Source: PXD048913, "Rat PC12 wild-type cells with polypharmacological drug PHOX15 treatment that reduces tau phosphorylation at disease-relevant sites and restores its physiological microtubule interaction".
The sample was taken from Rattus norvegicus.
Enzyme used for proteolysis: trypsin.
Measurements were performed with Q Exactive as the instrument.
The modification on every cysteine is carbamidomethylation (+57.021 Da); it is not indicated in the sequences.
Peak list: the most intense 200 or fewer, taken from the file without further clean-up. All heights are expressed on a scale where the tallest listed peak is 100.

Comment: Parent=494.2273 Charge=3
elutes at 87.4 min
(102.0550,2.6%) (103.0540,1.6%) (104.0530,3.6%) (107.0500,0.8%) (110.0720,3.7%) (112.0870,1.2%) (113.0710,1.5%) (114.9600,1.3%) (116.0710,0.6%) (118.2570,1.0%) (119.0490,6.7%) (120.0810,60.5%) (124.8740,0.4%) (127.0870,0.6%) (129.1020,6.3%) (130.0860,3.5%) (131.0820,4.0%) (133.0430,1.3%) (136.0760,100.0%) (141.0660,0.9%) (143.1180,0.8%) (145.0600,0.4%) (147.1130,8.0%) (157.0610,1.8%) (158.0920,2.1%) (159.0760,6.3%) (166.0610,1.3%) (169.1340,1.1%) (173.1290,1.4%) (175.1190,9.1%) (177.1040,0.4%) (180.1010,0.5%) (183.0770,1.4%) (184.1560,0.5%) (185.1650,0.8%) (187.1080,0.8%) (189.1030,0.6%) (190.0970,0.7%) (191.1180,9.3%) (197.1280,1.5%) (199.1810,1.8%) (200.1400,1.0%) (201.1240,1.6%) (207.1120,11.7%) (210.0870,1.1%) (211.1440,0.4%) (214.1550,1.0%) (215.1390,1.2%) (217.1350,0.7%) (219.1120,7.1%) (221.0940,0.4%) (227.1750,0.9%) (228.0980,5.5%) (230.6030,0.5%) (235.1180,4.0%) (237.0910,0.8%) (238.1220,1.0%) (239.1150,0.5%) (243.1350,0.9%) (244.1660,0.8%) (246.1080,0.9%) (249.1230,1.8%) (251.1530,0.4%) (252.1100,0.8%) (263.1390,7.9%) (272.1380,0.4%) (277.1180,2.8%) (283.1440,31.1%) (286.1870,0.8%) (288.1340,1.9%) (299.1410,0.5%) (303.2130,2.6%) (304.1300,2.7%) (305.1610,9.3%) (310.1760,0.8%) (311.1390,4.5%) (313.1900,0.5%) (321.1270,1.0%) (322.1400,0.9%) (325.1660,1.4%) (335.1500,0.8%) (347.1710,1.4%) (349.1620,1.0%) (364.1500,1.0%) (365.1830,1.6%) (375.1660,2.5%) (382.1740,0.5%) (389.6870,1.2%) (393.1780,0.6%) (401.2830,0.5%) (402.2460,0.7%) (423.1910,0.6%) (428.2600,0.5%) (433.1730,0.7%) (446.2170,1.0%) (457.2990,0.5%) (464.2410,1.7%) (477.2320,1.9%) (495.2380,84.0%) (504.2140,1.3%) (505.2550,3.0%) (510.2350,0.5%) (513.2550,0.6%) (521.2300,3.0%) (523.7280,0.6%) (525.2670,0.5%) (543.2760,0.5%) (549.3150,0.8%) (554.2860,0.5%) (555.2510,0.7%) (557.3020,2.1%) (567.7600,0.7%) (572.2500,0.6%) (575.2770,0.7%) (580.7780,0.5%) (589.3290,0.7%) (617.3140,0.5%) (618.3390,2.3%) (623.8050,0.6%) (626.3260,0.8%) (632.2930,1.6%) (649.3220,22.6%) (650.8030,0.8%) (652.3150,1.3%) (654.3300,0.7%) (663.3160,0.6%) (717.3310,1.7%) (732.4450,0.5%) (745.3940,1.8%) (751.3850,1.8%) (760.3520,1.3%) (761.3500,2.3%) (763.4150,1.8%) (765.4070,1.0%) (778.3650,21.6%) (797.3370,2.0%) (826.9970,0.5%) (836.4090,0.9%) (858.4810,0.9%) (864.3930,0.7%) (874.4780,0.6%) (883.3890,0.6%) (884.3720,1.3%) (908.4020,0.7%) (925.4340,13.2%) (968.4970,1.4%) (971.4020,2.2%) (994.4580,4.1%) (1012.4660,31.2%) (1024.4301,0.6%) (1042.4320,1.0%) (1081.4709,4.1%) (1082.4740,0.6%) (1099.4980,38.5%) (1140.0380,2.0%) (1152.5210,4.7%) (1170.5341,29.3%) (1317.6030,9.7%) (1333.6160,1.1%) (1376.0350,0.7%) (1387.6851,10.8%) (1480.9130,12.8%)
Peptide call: YFASSFEWCRK (confident)
PTMs: only the fixed ones
Calculated mass: 1479.6605 Da
Error: -0.3 ppm
Protein match: F-box protein 2 (Fbxo2, A0A8I6A9Y7)
Protein positions: 268-278
Organism: Rattus norvegicus
Measured neutral mass: 1479.660 Da
Marked peaks: y1 at 147.11; y2 at 303.21; y4 at 649.32; y4++ at 325.17; y5 at 778.37; y5++ at 389.69; y6 at 925.43; y7 at 1012.47; y8 at 1099.50; y9 at 1170.53; y10 at 1317.60; b2 at 311.14; b3 at 382.17; y1-H2O at 129.10; y1-NH3 at 130.09; y2-NH3 at 286.19; y3-NH3 at 446.22; y4-NH3 at 632.29; y5-H2O at 760.35; y6-NH3 at 908.40; y7-H2O at 994.46; y9-H2O at 1152.52; a2 at 283.14; AS-CO internal at 131.08; AS-H2O internal at 141.07; AS internal at 159.08; FA-CO internal at 191.12; FA internal at 219.11; ASS-H2O internal at 228.10; ASS internal at 246.11; FE-CO internal at 249.12; FE internal at 277.12; SSF-H2O internal at 304.13; SSF internal at 322.14; SFE internal at 364.15; FASS internal at 393.18; immonium E at 102.06; immonium R-NH3 at 112.09; immonium F at 120.08; immonium C(cam) at 133.04; immonium Y at 136.08